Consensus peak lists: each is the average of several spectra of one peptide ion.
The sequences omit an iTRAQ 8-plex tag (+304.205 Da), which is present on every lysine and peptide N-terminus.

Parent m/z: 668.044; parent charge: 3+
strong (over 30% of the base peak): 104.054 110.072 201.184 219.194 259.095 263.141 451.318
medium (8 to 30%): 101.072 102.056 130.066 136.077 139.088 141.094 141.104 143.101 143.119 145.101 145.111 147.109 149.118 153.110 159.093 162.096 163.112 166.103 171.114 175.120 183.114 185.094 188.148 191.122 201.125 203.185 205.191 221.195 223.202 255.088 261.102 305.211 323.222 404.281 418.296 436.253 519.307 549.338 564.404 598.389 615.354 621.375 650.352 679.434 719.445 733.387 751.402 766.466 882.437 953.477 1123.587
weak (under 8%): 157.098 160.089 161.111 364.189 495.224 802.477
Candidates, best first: {"VDMTMALGLSDIK": "99%"}
Modifications: only the fixed ones | Formula: C73[13C]14H152N20[15N]2O26S2 | Monoisotopic mass: 2001.1100 Da | Protein match: ATP-dependent RNA helicase HrpA (hrpA, P43329) | Taxon: Escherichia coli
Fragment ions:
451.32  y1
564.40  y2
679.43  y3
766.47  y4
404.28  b1
519.31  b2
650.35  b3
751.40  b4
882.44  b5
953.48  b6
1123.59  b8
733.39  b4-H2O
104.05  imm M
305.21  cleaved tag

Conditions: Source species: Escherichia coli. Fragmentation method: HCD.